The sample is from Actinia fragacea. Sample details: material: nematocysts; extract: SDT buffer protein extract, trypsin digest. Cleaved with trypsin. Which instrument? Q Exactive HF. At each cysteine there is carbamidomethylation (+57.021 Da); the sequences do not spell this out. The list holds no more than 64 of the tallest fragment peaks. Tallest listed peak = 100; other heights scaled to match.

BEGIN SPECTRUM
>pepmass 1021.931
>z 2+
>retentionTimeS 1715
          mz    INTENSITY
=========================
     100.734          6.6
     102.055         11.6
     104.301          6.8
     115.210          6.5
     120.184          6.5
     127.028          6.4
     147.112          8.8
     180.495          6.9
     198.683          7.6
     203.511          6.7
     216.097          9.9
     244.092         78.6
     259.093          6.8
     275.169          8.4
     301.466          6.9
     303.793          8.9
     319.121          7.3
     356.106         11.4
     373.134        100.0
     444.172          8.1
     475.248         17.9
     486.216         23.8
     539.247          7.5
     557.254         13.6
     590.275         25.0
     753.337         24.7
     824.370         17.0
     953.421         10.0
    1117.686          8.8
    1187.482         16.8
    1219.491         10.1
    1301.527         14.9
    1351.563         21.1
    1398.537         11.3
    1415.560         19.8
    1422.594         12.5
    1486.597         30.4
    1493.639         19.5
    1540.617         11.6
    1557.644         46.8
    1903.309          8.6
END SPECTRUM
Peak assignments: 147.112: y1 +K, 275.169: y2 +Q, 475.248: y4 +EA, 590.275: y5 +D, 753.337: y6 +Y, 824.370: y7 +A, 953.421: y8 +E, 1187.482: y10 +SM(+15.99), 1301.527: y11 +N, 1415.560: y12 +N, 1486.597: y13 +A, 1557.644: y14 +A, 244.092: b2 +NE, 373.134: b3 +E, 486.216: b4 +I, 557.254: b5 +A, 1219.491: b11, 1351.563: y12-CH4SO, 1398.537: y12-NH3, 1493.639: y14-CH4SO, 1540.617: y14-NH3, 356.106: b3-NH3, 539.247: b5-H2O, 216.097: a2, 259.093: int. EE, 444.172: int. DEAQ, 102.055: E immonium
Matches: {"NEEIAANNSM(+15.99)EAYDEAQK": 0.99}
Theoretical neutral mass: 2041.8535 Da
Matched intensity: 85%
Backbone bonds with an ion: 14 of 17
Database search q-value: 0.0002
From protein: 14-3-3-like protein (LOC116304787, A0A6P8IWK4)
Protein positions: 143-160
Order not fixed by the main ion series: N1-E2, S9-M10, E15-A16